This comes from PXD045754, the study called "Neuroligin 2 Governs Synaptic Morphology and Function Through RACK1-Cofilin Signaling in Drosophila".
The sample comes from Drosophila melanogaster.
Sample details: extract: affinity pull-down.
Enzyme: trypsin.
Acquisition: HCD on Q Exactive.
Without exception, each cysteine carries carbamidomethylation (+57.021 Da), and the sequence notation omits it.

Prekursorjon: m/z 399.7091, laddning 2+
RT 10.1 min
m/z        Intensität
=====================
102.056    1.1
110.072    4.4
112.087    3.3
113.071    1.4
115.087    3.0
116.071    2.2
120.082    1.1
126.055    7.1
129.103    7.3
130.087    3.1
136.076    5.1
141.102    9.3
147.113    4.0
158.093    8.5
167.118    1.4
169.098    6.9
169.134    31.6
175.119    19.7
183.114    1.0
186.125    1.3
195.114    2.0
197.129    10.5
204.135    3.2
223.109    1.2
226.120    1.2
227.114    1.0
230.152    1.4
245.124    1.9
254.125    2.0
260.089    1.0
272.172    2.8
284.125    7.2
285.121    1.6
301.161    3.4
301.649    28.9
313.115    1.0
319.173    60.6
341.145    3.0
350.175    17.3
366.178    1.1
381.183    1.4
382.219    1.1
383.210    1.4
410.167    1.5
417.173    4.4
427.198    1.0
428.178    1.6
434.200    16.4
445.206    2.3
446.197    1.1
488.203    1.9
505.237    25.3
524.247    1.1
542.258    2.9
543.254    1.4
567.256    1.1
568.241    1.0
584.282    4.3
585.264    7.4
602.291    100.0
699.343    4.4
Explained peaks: y1 175.119, y3 319.173, y4 434.200, y5 505.237, y6 602.291, y6++ 301.649, y7 699.343, y7++ 350.175, b2 197.129, y1-NH3 158.093, y2-NH3 245.124, y3-H2O 301.161, y4-NH3 417.173, y6-H2O 584.282, y6-NH3 585.264, a2 169.134, int. PA-CO 141.102, int. PP-CO 167.118, int. PA 169.098, int. PP 195.114, int. DGS 260.089, int. PAD 284.125, int. PADG 341.145, int. PADGS 428.178, R-NH3 immonium 112.087
Top hit: VPPADGSR - 0.99
Theoretical neutral mass: 797.4032 Da | Error: +0.6 ppm | Intensity explained: 83% | Bond coverage: 6 of 7 | Protein: Dihydrolipoyllysine-residue succinyltransferase component of 2-oxoglutarate dehydrogenase complex, mitochondrial (Dlst, Q9VGQ1) | Taxon: Drosophila melanogaster | Observed mass: 797.404 Da | Order taken from the database: G6-S7